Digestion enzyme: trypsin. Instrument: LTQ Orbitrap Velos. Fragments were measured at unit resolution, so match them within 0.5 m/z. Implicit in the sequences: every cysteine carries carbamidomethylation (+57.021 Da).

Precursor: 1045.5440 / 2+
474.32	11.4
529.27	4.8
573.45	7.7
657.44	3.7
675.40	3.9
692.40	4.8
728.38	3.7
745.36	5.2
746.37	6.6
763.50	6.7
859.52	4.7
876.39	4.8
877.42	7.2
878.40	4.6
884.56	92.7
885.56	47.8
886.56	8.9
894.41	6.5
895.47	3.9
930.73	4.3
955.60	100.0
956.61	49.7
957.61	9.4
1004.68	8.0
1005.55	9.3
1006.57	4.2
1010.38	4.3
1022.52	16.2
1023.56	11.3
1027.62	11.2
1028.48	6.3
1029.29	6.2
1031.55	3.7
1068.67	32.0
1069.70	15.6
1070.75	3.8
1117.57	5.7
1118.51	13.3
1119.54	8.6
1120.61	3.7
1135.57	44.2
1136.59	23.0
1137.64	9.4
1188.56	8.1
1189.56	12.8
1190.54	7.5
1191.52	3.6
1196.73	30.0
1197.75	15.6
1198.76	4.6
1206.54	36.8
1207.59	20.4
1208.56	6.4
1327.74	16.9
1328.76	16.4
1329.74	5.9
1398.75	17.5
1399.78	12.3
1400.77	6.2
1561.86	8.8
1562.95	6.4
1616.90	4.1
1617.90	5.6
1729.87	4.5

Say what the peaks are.
474.32 = y4, 573.45 = y5, 884.56 = y8, 955.60 = y9, 1068.67 = y10, 1196.73 = y11, 1327.74 = y12, 1398.75 = y13, 1561.86 = y14, 930.73 = y17++, 529.27 = b5, 692.40 = b6, 763.50 = b7, 894.41 = b8, 1022.52 = b9, 1135.57 = b10, 1206.54 = b11, 1616.90 = b15, 675.40 = b6-NH3, 745.36 = b7-H2O, 746.37 = b7-NH3, 876.39 = b8-H2O, 877.42 = b8-NH3, 1005.55 = b9-NH3, 1117.57 = b10-H2O, 1118.51 = b10-NH3, 1188.56 = b11-H2O, 1189.56 = b11-NH3, 878.40 = b8-NH3 isotope, 885.56 = y8 isotope, 895.47 = b8 isotope, 956.61 = y9 isotope, 1006.57 = b9-NH3 isotope, 1023.56 = b9 isotope, 1069.70 = y10 isotope, 1119.54 = b10-NH3 isotope, 1136.59 = b10 isotope, 1190.54 = b11-NH3 isotope, 1197.75 = y11 isotope, 1207.59 = b11 isotope, 1328.76 = y12 isotope, 1399.78 = y13 isotope, 1562.95 = y14 isotope

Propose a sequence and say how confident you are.
TELNAYAMQIAPTLVIADR 99%

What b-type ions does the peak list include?
b5, b6, b7, b8, b9, b10, b11 and b15.